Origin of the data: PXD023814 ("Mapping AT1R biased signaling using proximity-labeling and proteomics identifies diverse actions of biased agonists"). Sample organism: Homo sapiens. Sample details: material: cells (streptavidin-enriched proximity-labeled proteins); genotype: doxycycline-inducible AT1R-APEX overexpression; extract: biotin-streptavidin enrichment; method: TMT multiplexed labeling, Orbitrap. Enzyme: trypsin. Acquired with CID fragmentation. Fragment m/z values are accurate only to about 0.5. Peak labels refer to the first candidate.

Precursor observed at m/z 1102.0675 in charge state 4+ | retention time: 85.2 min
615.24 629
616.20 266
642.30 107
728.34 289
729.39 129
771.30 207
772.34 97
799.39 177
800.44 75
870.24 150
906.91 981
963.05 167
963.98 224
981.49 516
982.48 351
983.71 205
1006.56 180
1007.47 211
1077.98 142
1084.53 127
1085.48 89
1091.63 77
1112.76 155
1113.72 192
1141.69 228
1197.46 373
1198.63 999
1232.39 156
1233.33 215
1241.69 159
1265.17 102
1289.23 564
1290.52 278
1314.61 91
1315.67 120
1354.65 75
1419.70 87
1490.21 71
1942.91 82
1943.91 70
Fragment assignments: 615.24 = y5 | 728.34 = y6 +L | 799.39 = y7 +A | 1314.61 = y12 | 906.91 = y17^2 | 963.05 = y18^2 +L | 1006.56 = y19^2 +S | 1091.63 = y21^2 +GI | 1354.65 = y26^2 | 642.30 = b4 | 771.30 = b5 +E | 981.49 = b7 +PL | 1942.91 = b16 | 1197.46 = b21^2 | 1232.39 = y24^2 or b22-18^2 | 616.20 = y5 isotope | 729.39 = y6 isotope | 772.34 = b5 isotope | 800.44 = y7 isotope | 982.48 = b7 isotope | 1943.91 = b16 isotope
Leading candidate: (+229.16)-GILEEPLPSTSSEEEDPLAGISLPEGVDPSFLAALPDDIR [90%]
Mods: a TMT 6/10/11-plex tag on the N-terminus | Calculated mass: 4404.2315 Da | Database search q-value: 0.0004 | Order not fixed by the main ion series: G1-E4, P6-L7, P8-E14, E15-D16, P17-A19, G20-I21, P24-D28, P29-A33, P36-R40